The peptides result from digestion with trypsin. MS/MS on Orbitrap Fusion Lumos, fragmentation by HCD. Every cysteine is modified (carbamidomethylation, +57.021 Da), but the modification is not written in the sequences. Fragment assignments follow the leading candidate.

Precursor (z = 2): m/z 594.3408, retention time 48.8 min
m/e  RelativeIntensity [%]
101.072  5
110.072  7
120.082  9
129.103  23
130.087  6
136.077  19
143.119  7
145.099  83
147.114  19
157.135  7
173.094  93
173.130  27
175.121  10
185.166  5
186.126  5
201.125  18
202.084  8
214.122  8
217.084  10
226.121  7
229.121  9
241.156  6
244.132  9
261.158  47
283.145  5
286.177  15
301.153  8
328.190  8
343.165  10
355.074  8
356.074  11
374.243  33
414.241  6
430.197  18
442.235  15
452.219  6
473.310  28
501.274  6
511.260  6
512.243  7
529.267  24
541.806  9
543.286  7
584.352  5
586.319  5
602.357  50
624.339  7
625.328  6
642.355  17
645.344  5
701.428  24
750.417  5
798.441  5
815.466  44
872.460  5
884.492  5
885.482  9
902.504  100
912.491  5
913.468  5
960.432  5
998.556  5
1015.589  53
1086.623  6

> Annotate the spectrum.
mz,ion
147.114,y1
261.158,y2
374.243,y3
473.310,y4
602.357,y5
701.428,y6
815.466,y7
902.504,y8
1015.589,y9
1086.623,y10
173.094,b2
286.177,b3
586.319,b6
129.103,y1-H2O
130.087,y1-NH3
244.132,y2-NH3
584.352,y5-H2O
798.441,y7-NH3
884.492,y8-H2O
885.482,y8-NH3
998.556,y9-NH3
145.099,a2
173.130,LS-CO internal
186.126,NV-CO internal
201.125,LS internal
202.084,SN internal
214.122,NV internal
229.121,VE internal
283.145,SNV-H2O internal
301.153,SNV internal
328.190,VEV internal
343.165,NVE internal
414.241,LSNV internal
430.197,SNVE internal
442.235,NVEV internal

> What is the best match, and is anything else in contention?
TALSNVEVINK
Conf.: very strong

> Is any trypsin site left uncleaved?
Missed sites: 0.

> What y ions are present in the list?
y1, y2, y3, y4, y5, y6, y7, y8, y9 and y10.

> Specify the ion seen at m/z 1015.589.
The ion observed at m/z 1015.589 is y9. It represents the last 9 residues (LSNVEVINK), charge 1+.

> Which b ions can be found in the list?
b2, b3 and b6.